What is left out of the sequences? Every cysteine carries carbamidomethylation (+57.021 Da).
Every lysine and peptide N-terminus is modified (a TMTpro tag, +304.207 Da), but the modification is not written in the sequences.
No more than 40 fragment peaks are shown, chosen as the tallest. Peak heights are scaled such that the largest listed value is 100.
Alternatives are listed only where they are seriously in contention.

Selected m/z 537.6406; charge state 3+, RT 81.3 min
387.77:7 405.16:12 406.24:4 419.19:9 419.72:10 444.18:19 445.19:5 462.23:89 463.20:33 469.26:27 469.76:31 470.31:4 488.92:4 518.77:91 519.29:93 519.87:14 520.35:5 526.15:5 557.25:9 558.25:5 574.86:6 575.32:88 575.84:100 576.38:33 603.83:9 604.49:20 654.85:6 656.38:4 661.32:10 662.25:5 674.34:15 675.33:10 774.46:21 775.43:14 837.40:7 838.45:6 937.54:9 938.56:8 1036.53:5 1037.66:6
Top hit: ELGGLYVLGTER, probability 99%
Chemical formula: C66[13C]7H120N16[15N]2O22; Matched intensity: 66%; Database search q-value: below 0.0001; Source protein: Protein translocase subunit SecA (secA, A0A291Q9L4); Precursor neutral mass: 1609.900 Da
Assignments: 405.16 y3, 419.72 y7++, 444.18 y4-H2O, 462.23 y4, 463.20 y4 M+1, 469.76 b6++, 518.77 b7++, 557.25 y5-H2O, 575.32 y5, 575.84 b8++, 603.83 b9++, 656.38 y6-H2O, 661.32 b4, 662.25 b4 M+1, 674.34 y6, 774.46 b5, 837.40 y7, 937.54 b6, 1036.53 b7

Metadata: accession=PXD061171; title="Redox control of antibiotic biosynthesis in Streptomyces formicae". The sample was sourced from Streptomyces formicae. The proteins had been digested by trypsin. Instrument and fragmentation method: Orbitrap Eclipse, CID. The fragment scans are low resolution (about ±0.5 m/z).